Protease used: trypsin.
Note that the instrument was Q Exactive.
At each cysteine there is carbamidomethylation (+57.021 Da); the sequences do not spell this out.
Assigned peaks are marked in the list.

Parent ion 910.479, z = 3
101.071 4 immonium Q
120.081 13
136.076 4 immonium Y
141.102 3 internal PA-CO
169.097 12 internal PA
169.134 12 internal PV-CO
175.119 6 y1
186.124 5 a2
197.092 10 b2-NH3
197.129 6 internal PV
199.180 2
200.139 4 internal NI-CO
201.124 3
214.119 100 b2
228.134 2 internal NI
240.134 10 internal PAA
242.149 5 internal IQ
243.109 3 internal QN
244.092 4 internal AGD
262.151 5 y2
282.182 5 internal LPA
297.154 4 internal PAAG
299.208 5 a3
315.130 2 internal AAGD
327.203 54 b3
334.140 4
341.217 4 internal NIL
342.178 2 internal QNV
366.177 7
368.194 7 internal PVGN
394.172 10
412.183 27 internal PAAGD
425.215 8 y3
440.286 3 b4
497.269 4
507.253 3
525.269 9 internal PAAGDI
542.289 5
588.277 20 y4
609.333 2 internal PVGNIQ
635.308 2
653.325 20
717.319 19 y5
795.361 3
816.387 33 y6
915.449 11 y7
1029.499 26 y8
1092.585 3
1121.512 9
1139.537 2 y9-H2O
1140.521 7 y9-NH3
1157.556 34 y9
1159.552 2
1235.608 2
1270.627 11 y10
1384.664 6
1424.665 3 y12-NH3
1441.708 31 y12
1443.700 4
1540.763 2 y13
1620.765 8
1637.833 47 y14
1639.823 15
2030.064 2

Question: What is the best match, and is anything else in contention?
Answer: VNILPAAGDIQPVGNIQNVVEYYSR
Conf.: firm

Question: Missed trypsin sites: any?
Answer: There are none.

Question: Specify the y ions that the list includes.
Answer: y1, y2, y3, y4, y5, y6, y7, y8, y9, y10, y12, y13 and y14.

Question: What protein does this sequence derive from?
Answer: Small ribosomal subunit protein uS4 (rpsD, S6A7T9, Treponema pedis), residues 180 to 204.